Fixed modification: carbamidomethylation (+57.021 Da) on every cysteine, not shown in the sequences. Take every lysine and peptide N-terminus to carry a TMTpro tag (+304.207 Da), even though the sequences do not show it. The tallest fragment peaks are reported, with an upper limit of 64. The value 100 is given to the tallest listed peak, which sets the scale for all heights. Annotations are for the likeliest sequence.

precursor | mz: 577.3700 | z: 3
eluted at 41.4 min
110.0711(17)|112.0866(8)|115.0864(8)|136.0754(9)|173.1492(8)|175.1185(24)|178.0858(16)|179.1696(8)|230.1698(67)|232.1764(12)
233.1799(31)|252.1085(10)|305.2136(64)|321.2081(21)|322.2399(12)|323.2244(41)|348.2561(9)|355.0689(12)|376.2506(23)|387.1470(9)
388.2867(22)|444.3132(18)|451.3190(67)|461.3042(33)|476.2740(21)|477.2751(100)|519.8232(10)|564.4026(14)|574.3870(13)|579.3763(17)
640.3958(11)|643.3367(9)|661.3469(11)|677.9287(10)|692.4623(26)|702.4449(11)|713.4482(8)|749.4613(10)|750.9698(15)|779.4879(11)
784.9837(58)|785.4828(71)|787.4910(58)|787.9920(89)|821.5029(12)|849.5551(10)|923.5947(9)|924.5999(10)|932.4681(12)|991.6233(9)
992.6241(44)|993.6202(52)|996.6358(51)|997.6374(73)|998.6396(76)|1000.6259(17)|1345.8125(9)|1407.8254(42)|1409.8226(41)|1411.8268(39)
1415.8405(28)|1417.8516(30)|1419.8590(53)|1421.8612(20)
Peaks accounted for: y1+ +K (451.3190), y2+ +L (564.4026), y3+ +Q (692.4623), y4+ +E (821.5029), y6++ +TK (677.9287), b1+ +A (376.2506), b4++ +TKE (519.8232), b6++ +QL (640.3958), a1+ (348.2561), tag ion (305.2136)
Peptide: ATKEQLK (very likely, 90%)
Elemental formula: C59[13C]21H139N13[15N]6O21; Monoisotopic mass: 1729.0920 Da; Mass error: -2.2 ppm; Explained intensity: 14%; Bond coverage: 5 of 6; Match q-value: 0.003; From protein: Albumin (ALB, P02768); Measured neutral mass: 1729.088 Da; Order taken from the database: T2-K3

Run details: Organism of origin: Homo sapiens. Protease for the digest: trypsin. The spectra come from Orbitrap Exploris 480, and fragmentation was by HCD.